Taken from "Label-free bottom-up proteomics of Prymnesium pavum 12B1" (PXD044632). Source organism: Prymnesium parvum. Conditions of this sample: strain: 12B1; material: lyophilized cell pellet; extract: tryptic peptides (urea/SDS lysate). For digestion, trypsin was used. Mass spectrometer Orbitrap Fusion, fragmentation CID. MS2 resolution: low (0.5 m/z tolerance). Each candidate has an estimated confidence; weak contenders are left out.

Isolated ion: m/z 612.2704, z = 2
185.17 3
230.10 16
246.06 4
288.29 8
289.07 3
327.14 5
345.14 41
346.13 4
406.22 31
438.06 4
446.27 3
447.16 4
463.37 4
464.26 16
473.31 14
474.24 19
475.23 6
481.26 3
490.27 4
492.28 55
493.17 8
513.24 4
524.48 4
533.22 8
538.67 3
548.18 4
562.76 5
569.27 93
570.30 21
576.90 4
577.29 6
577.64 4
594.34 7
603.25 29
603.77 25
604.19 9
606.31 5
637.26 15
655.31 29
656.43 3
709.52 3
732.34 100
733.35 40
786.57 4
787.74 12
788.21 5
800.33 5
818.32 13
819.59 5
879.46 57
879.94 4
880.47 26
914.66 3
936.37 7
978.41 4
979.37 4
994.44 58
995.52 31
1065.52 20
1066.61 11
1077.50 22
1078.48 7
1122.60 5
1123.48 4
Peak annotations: y2 +VK 246.06, y3 +C[+57.0215] 406.22, y4 +Y 569.27, y5 +Y 732.34, y6 +F 879.46, y7 +D 994.44, y8 +A 1065.52, y8^2+ 533.22, y9 +G 1122.60, b3 +TGA 230.10, b4 +D 345.14, b5 +F 492.28, b6 +Y 655.31, b7 +Y 818.32, b8 +C[+57.0215] 978.41, b9 +V 1077.50, b4-H2O 327.14, b5-H2O 474.24, b6-H2O 637.26, b7-H2O 800.33, a5 464.26, p-H2O^2+ 603.25, b5-H2O 13C 475.23, b5 13C 493.17, y4 13C 570.30, b6 13C 656.43, y5 13C 733.35, y7 13C 995.52, y8 13C 1066.61, b9 13C 1078.48, y9 13C 1123.48
First choice: TGADFYYC[+57.0215]VK (confidence 99%)
Modifications: carbamidomethylation on C8; Monoisotopic mass: 1222.5329 Da; Precursor error: -5.4 ppm; Matched intensity: 79%; Backbone bonds with an ion: 9 of 9; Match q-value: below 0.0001; Protein match: Elongation factor G, mitochondrial (AB1Y20_018952, A0AB34JSS2); Position in protein: 177-186; Residues whose order the peaks leave open: none